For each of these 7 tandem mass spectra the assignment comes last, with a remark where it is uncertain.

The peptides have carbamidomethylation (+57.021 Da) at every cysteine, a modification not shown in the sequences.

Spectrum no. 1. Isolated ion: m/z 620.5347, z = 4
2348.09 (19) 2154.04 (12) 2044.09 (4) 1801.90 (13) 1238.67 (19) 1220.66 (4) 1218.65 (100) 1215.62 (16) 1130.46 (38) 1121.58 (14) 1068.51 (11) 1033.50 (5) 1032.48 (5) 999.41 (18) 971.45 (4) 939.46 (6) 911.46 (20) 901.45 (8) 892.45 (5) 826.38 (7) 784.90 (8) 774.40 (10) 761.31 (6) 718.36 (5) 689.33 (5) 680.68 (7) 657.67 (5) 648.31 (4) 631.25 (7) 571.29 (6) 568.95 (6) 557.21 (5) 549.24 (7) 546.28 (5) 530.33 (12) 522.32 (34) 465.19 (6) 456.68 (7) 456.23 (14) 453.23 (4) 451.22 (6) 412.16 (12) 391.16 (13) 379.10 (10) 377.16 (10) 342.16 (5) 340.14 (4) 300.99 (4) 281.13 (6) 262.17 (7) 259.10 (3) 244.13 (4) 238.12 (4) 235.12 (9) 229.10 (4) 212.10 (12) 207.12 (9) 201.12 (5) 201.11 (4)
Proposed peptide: MPNS[Phospho]PAPHFAMPPIHEDHLEK[Label:2H(4)] (0.99)
Backbone bonds with an ion: 11 of 20
Peak labels:
2348.09 (19) [y20] 2154.04 (12) [?] 2044.09 (4) [?] 1801.90 (13) [y15] 1238.67 (19) [?] 1220.66 (4) [?] 1218.65 (100) [y10] 1215.62 (16) [?] 1130.46 (38) [b10] 1121.58 (14) [y9] 1068.51 (11) [?] 1033.50 (5) [?] 1032.48 (5) [b10-H3PO4] 999.41 (18) [?] 971.45 (4) [?] 939.46 (6) [?] 911.46 (20) [y7] 901.45 (8) [y15++] 892.45 (5) [y15-H2O++] 826.38 (7) [?] 784.90 (8) [?] 774.40 (10) [y6] 761.31 (6) [?] 718.36 (5) [?] 689.33 (5) [int(PPIHED)] 680.68 (7) [?] 657.67 (5) [?] 648.31 (4) [?] 631.25 (7) [b11++] 571.29 (6) [?] 568.95 (6) [y14+++] 557.21 (5) [b10-NH3++] 549.24 (7) [?] 546.28 (5) [?] 530.33 (12) [y4] 522.32 (34) [?] 465.19 (6) [?] 456.68 (7) [b8++] 456.23 (14) [y7++] 453.23 (4) [int(APHF)] 451.22 (6) [?] 412.16 (12) [b4-H3PO4] 391.16 (13) [?] 379.10 (10) [int(PNS[Phospho])] 377.16 (10) [?] 342.16 (5) [?] 340.14 (4) [?] 300.99 (4) [?] 281.13 (6) [?] 262.17 (7) [y2-H2O] 259.10 (3) [?] 244.13 (4) [?] 238.12 (4) [?] 235.12 (9) [int(PH)] 229.10 (4) [b2] 212.10 (12) [int(PN)] 207.12 (9) [int(PH-CO)] 201.12 (5) [?] 201.11 (4) [a2]

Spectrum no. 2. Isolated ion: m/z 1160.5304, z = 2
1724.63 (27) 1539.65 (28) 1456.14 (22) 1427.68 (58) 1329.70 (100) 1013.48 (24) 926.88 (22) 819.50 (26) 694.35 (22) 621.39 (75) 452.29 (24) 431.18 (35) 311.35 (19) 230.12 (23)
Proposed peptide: SDLDLGYEPEGSAS[Phospho]PTPPYLK[Label:2H(4)] (0.50); SDLDLGYEPEGS[Phospho]ASPTPPYLK[Label:2H(4)] (0.05); something unlisted (0.45)
Positional isomers that this scan does not fully resolve.
Peak labels (best match):
1724.63 (27) [?] 1539.65 (28) [?] 1456.14 (22) [?] 1427.68 (58) [y13] 1329.70 (100) [y13-H3PO4] 1013.48 (24) [?] 926.88 (22) [?] 819.50 (26) [y7] 694.35 (22) [?] 621.39 (75) [y5] 452.29 (24) [?] 431.18 (35) [b4] 311.35 (19) [?] 230.12 (23) [?]

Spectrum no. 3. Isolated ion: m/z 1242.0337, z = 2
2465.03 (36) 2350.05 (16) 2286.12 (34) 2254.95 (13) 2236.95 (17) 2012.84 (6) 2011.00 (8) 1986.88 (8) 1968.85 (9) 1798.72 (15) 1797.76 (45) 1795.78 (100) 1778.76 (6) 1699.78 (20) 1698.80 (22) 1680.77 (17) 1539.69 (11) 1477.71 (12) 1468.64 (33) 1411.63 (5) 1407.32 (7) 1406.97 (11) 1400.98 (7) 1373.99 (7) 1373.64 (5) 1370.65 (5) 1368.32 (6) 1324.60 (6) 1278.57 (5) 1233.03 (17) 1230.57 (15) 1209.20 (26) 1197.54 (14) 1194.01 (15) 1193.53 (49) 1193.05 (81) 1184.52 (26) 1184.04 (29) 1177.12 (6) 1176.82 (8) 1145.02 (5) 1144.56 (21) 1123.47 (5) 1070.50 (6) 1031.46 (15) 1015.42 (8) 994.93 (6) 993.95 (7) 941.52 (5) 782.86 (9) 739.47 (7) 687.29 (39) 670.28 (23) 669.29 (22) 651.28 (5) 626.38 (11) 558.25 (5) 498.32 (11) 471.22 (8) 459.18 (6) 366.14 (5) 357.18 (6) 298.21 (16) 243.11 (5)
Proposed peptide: VEQNSEPCAGSSS[Phospho]ESDLQTVFK[Label:2H(4)] (0.55); VEQNSEPCAGSS[Phospho]SESDLQTVFK[Label:2H(4)] (0.30); VEQNSEPCAGSSSES[Phospho]DLQTVFK[Label:2H(4)] (0.05)
Positional isomers that this scan does not fully resolve.
Peak labels (best match):
2465.03 (36) [?] 2350.05 (16) [?] 2286.12 (34) [?] 2254.95 (13) [y20] 2236.95 (17) [y20-H2O] 2012.84 (6) [y18] 2011.00 (8) [?] 1986.88 (8) [?] 1968.85 (9) [?] 1798.72 (15) [?] 1797.76 (45) [?] 1795.78 (100) [?] 1778.76 (6) [y16-H2O] 1699.78 (20) [?] 1698.80 (22) [y16-H3PO4] 1680.77 (17) [?] 1539.69 (11) [y14] 1477.71 (12) [?] 1468.64 (33) [y13] 1411.63 (5) [y12] 1407.32 (7) [?] 1406.97 (11) [?] 1400.98 (7) [?] 1373.99 (7) [?] 1373.64 (5) [?] 1370.65 (5) [?] 1368.32 (6) [?] 1324.60 (6) [y11] 1278.57 (5) [?] 1233.03 (17) [precursor-H2O++] 1230.57 (15) [?] 1209.20 (26) [?] 1197.54 (14) [?] 1194.01 (15) [?] 1193.53 (49) [?] 1193.05 (81) [precursor-H3PO4++] 1184.52 (26) [?] 1184.04 (29) [?] 1177.12 (6) [?] 1176.82 (8) [?] 1145.02 (5) [?] 1144.56 (21) [?] 1123.47 (5) [?] 1070.50 (6) [?] 1031.46 (15) [?] 1015.42 (8) [b9] 994.93 (6) [?] 993.95 (7) [?] 941.52 (5) [y8] 782.86 (9) [?] 739.47 (7) [y6] 687.29 (39) [b6] 670.28 (23) [b6-NH3] 669.29 (22) [b6-H2O] 651.28 (5) [?] 626.38 (11) [y5] 558.25 (5) [b5] 498.32 (11) [y4] 471.22 (8) [b4] 459.18 (6) [?] 366.14 (5) [?] 357.18 (6) [b3] 298.21 (16) [y2] 243.11 (5) [?]

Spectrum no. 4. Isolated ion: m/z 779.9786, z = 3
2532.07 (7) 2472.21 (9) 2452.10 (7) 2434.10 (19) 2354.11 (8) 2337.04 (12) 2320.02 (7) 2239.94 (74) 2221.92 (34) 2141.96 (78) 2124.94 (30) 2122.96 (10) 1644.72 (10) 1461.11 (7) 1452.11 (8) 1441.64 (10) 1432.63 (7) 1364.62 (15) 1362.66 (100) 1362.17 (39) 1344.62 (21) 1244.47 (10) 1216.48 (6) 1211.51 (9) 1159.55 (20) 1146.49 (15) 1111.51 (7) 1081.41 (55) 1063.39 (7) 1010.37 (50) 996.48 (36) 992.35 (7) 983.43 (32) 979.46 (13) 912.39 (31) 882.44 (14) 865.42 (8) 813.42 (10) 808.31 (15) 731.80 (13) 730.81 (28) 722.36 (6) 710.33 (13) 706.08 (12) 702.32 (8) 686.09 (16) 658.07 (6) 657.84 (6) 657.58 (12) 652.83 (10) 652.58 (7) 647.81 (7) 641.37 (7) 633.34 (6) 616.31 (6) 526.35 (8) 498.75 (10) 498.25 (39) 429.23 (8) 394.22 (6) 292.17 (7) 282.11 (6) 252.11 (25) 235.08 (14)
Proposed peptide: R[Label:13C(6)]EHS[Phospho]PDSDAYNS[Phospho]GDDK[Label:2H(4)]NEK[Label:2H(4)] (0.99)
Backbone bonds with an ion: 10 of 18
Peak labels:
2532.07 (7) [?] 2472.21 (9) [?] 2452.10 (7) [?] 2434.10 (19) [?] 2354.11 (8) [?] 2337.04 (12) [?] 2320.02 (7) [?] 2239.94 (74) [?] 2221.92 (34) [?] 2141.96 (78) [?] 2124.94 (30) [?] 2122.96 (10) [?] 1644.72 (10) [y15-H3PO4] 1461.11 (7) [?] 1452.11 (8) [?] 1441.64 (10) [?] 1432.63 (7) [?] 1364.62 (15) [?] 1362.66 (100) [?] 1362.17 (39) [?] 1344.62 (21) [?] 1244.47 (10) [b10] 1216.48 (6) [a10] 1211.51 (9) [?] 1159.55 (20) [y10-H3PO4] 1146.49 (15) [b10-H3PO4] 1111.51 (7) [?] 1081.41 (55) [b9] 1063.39 (7) [b9-H2O] 1010.37 (50) [b8] 996.48 (36) [y9-H3PO4] 992.35 (7) [b8-H2O] 983.43 (32) [b9-H3PO4] 979.46 (13) [?] 912.39 (31) [b8-H3PO4] 882.44 (14) [y8-H3PO4] 865.42 (8) [?] 813.42 (10) [y7] 808.31 (15) [b6] 731.80 (13) [?] 730.81 (28) [?] 722.36 (6) [?] 710.33 (13) [b6-H3PO4] 706.08 (12) [?] 702.32 (8) [?] 686.09 (16) [?] 658.07 (6) [?] 657.84 (6) [?] 657.58 (12) [?] 652.83 (10) [?] 652.58 (7) [?] 647.81 (7) [?] 641.37 (7) [y5] 633.34 (6) [?] 616.31 (6) [?] 526.35 (8) [y4] 498.75 (10) [y9-H3PO4++] 498.25 (39) [b4-H3PO4] 429.23 (8) [b3] 394.22 (6) [y3] 292.17 (7) [b2] 282.11 (6) [?] 252.11 (25) [?] 235.08 (14) [?]

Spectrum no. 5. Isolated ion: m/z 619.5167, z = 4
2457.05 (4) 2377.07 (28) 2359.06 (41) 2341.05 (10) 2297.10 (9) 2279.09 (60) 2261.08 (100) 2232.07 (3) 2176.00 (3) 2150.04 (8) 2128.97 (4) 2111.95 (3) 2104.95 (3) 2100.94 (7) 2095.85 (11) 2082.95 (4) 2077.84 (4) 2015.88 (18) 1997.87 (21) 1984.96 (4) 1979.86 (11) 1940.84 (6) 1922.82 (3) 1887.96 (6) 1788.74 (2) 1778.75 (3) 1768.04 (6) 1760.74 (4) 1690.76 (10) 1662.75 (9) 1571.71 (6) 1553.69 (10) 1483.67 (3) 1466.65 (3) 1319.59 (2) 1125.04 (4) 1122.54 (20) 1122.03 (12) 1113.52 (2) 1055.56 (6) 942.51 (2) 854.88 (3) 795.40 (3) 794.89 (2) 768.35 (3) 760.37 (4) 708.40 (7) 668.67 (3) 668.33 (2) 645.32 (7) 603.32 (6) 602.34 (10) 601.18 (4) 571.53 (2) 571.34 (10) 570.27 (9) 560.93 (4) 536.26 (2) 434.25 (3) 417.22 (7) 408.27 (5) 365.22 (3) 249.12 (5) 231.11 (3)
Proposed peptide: EFDR[Label:13C(6)]HS[Phospho]GSDR[Label:13C(6)]SS[Phospho]FSHYSGLK[Label:2H(4)] (0.15); EFDR[Label:13C(6)]HS[Phospho]GS[Phospho]DR[Label:13C(6)]SSFSHYSGLK[Label:2H(4)] (0.15); EFDR[Label:13C(6)]HSGS[Phospho]DR[Label:13C(6)]SS[Phospho]FSHYSGLK[Label:2H(4)] (0.10); EFDR[Label:13C(6)]HS[Phospho]GSDR[Label:13C(6)]S[Phospho]SFSHYSGLK[Label:2H(4)] (0.10); something unlisted (0.50)
Positional isomers that this scan does not fully resolve.
Peak labels (best match):
2457.05 (4) [?] 2377.07 (28) [?] 2359.06 (41) [?] 2341.05 (10) [?] 2297.10 (9) [?] 2279.09 (60) [?] 2261.08 (100) [?] 2232.07 (3) [?] 2176.00 (3) [?] 2150.04 (8) [?] 2128.97 (4) [?] 2111.95 (3) [?] 2104.95 (3) [?] 2100.94 (7) [y18-H3PO4] 2095.85 (11) [?] 2082.95 (4) [?] 2077.84 (4) [?] 2015.88 (18) [?] 1997.87 (21) [?] 1984.96 (4) [?] 1979.86 (11) [?] 1940.84 (6) [?] 1922.82 (3) [?] 1887.96 (6) [?] 1788.74 (2) [?] 1778.75 (3) [?] 1768.04 (6) [?] 1760.74 (4) [?] 1690.76 (10) [?] 1662.75 (9) [?] 1571.71 (6) [?] 1553.69 (10) [?] 1483.67 (3) [?] 1466.65 (3) [?] 1319.59 (2) [?] 1125.04 (4) [?] 1122.54 (20) [?] 1122.03 (12) [?] 1113.52 (2) [?] 1055.56 (6) [?] 942.51 (2) [y8] 854.88 (3) [?] 795.40 (3) [?] 794.89 (2) [?] 768.35 (3) [?] 760.37 (4) [y14-H3PO4++] 708.40 (7) [y6] 668.67 (3) [?] 668.33 (2) [?] 645.32 (7) [?] 603.32 (6) [?] 602.34 (10) [?] 601.18 (4) [?] 571.53 (2) [?] 571.34 (10) [y5] 570.27 (9) [?] 560.93 (4) [?] 536.26 (2) [b4-H2O] 434.25 (3) [?] 417.22 (7) [?] 408.27 (5) [y4] 365.22 (3) [?] 249.12 (5) [a2] 231.11 (3) [b5+++]

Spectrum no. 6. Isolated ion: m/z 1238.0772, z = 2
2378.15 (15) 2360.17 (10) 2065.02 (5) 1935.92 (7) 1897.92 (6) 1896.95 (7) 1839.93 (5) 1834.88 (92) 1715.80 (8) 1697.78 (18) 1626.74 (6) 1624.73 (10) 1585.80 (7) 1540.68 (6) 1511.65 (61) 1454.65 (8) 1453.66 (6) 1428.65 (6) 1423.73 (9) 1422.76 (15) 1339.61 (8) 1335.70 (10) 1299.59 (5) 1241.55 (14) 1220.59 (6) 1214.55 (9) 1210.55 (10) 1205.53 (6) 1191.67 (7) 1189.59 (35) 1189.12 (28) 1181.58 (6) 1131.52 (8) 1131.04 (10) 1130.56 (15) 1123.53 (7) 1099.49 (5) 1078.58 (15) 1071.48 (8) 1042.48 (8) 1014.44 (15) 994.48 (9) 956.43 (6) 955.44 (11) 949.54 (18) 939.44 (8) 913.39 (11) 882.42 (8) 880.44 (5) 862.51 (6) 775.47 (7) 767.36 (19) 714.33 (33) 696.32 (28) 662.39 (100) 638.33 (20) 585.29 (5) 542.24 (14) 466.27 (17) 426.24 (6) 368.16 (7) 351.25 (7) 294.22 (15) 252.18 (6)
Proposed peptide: YGFLGGS[Phospho]QYSGSLESSIPVDVAR[Label:13C(6)] (0.98)
Backbone bonds with an ion: 13 of 22
Peak labels:
2378.15 (15) [?] 2360.17 (10) [?] 2065.02 (5) [?] 1935.92 (7) [?] 1897.92 (6) [?] 1896.95 (7) [y19-H3PO4] 1839.93 (5) [y18-H3PO4] 1834.88 (92) [?] 1715.80 (8) [b17-H3PO4] 1697.78 (18) [?] 1626.74 (6) [?] 1624.73 (10) [?] 1585.80 (7) [y15] 1540.68 (6) [?] 1511.65 (61) [?] 1454.65 (8) [?] 1453.66 (6) [?] 1428.65 (6) [b14-H3PO4] 1423.73 (9) [?] 1422.76 (15) [y14] 1339.61 (8) [?] 1335.70 (10) [y13] 1299.59 (5) [b13-H3PO4] 1241.55 (14) [?] 1220.59 (6) [?] 1214.55 (9) [?] 1210.55 (10) [?] 1205.53 (6) [?] 1191.67 (7) [y11] 1189.59 (35) [?] 1189.12 (28) [?] 1181.58 (6) [?] 1131.52 (8) [?] 1131.04 (10) [?] 1130.56 (15) [?] 1123.53 (7) [?] 1099.49 (5) [b11-H3PO4] 1078.58 (15) [y10] 1071.48 (8) [?] 1042.48 (8) [?] 1014.44 (15) [?] 994.48 (9) [?] 956.43 (6) [?] 955.44 (11) [b9-H3PO4] 949.54 (18) [y9] 939.44 (8) [?] 913.39 (11) [?] 882.42 (8) [?] 880.44 (5) [?] 862.51 (6) [y8] 775.47 (7) [y7] 767.36 (19) [?] 714.33 (33) [?] 696.32 (28) [?] 662.39 (100) [y6] 638.33 (20) [?] 585.29 (5) [?] 542.24 (14) [?] 466.27 (17) [y4] 426.24 (6) [?] 368.16 (7) [b3] 351.25 (7) [y3] 294.22 (15) [?] 252.18 (6) [y2]

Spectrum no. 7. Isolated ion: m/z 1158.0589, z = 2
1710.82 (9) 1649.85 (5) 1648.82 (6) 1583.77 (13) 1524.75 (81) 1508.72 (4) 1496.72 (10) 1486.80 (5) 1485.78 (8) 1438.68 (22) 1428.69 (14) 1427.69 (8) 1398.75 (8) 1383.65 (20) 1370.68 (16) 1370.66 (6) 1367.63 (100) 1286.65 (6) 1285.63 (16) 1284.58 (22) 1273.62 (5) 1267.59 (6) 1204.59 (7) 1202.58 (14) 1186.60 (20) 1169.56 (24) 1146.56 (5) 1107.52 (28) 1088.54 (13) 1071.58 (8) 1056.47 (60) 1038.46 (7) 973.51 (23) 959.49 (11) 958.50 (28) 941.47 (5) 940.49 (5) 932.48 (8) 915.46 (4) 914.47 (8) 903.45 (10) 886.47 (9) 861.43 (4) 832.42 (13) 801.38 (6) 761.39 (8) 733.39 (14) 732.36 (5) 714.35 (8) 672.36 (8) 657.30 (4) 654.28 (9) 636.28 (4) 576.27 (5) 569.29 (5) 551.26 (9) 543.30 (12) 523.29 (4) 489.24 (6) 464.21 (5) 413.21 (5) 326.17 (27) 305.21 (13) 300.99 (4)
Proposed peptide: VGSPLDYSLVDLPSTNGQS[Phospho]PGK[Label:2H(4)] (0.90)
Backbone bonds with an ion: 9 of 21
Peak labels:
1710.82 (9) [?] 1649.85 (5) [?] 1648.82 (6) [?] 1583.77 (13) [y15] 1524.75 (81) [?] 1508.72 (4) [?] 1496.72 (10) [y14] 1486.80 (5) [?] 1485.78 (8) [y15-H3PO4] 1438.68 (22) [?] 1428.69 (14) [?] 1427.69 (8) [?] 1398.75 (8) [y14-H3PO4] 1383.65 (20) [y13] 1370.68 (16) [?] 1370.66 (6) [?] 1367.63 (100) [?] 1286.65 (6) [?] 1285.63 (16) [?] 1284.58 (22) [y12] 1273.62 (5) [?] 1267.59 (6) [?] 1204.59 (7) [?] 1202.58 (14) [?] 1186.60 (20) [y12-H3PO4] 1169.56 (24) [y11] 1146.56 (5) [b11] 1107.52 (28) [?] 1088.54 (13) [?] 1071.58 (8) [y11-H3PO4] 1056.47 (60) [y10] 1038.46 (7) [y10-H2O] 973.51 (23) [?] 959.49 (11) [?] 958.50 (28) [y10-H3PO4] 941.47 (5) [?] 940.49 (5) [?] 932.48 (8) [b9] 915.46 (4) [?] 914.47 (8) [b9-H2O] 903.45 (10) [?] 886.47 (9) [?] 861.43 (4) [y9-H3PO4] 832.42 (13) [?] 801.38 (6) [b8-H2O] 761.39 (8) [?] 733.39 (14) [?] 732.36 (5) [b7] 714.35 (8) [b7-H2O] 672.36 (8) [?] 657.30 (4) [y6] 654.28 (9) [?] 636.28 (4) [?] 576.27 (5) [y11-H2O++] 569.29 (5) [b6] 551.26 (9) [?] 543.30 (12) [?] 523.29 (4) [?] 489.24 (6) [int(PLDY)] 464.21 (5) [?] 413.21 (5) [int(SPLD)] 326.17 (27) [int(PLD)] 305.21 (13) [y3] 300.99 (4) [?]

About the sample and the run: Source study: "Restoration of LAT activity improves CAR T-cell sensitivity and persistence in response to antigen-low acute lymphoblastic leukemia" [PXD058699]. Species of origin: Homo sapiens. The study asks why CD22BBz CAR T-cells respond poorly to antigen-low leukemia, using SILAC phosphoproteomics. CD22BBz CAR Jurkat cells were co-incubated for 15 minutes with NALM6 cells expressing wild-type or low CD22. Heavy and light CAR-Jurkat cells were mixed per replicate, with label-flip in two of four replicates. Proteolytic enzyme: trypsin. Instrument: Q Exactive HF-X. The software merged each recognised isotope cluster into one peak at charge 1.